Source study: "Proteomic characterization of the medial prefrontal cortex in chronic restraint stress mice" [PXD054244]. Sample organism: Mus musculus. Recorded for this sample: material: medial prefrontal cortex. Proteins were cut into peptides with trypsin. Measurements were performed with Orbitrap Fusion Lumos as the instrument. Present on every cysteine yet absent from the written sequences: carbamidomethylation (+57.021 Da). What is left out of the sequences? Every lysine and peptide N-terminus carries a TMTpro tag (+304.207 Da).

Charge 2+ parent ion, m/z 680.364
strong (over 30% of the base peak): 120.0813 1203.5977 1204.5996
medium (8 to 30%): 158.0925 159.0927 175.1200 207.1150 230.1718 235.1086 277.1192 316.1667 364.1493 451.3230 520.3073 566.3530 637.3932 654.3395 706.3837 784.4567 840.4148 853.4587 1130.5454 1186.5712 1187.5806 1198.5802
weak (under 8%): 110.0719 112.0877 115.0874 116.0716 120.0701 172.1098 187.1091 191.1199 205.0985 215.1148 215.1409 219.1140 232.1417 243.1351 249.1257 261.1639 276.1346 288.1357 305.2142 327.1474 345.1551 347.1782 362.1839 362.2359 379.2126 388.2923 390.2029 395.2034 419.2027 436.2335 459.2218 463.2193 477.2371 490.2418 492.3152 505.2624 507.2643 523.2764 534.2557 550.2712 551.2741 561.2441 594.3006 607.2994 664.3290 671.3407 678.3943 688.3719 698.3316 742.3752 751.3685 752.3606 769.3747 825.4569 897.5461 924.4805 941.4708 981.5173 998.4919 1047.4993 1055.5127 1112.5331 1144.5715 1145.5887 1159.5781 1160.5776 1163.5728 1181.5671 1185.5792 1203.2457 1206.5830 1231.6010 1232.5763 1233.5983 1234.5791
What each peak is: 175.1200 -> y1 +R | 232.1417 -> y2 +G | 379.2126 -> y3 +F | 436.2335 -> y4 +G | 507.2643 -> y5 +A | 654.3395 -> y6 +F | 840.4148 -> y7 +W | 941.4708 -> y8 +T | 998.4919 -> y9 +G | 362.2359 -> b1 +G | 520.3073 -> b3 +GT | 706.3837 -> b4 +W | 853.4587 -> b5 +F | 924.4805 -> b6 +A | 981.5173 -> b7 +G | 158.0925 -> y1-NH3 | 215.1148 -> y2-NH3 | 362.1839 -> y3-NH3 | 419.2027 -> y4-NH3 | 490.2418 -> y5-NH3 | 688.3719 -> b4-H2O | 492.3152 -> a3 | 678.3943 -> a4 | 825.4569 -> a5 | 276.1346 -> internal FAG | 327.1474 -> internal GTW-H2O | 345.1551 -> internal GTW | 112.0877 -> Imm-R-NH3 | 120.0813 -> Imm-F | 159.0927 -> Imm-W | 305.2142 -> tag ion
Likeliest peptide: GGTWFAGFGR [0.99]
Chemical formula: C58[13C]7H91N15[15N]2O15; Explained intensity: 33%; Backbone bonds with an ion: 9 of 9; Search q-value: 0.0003; Protein: NADH dehydrogenase [ubiquinone] flavoprotein 1, mitochondrial (Ndufv1, Q91YT0); Location: 258-267; Taxon: Mus musculus; Observed mass: 1358.713 Da; Order taken from the database: none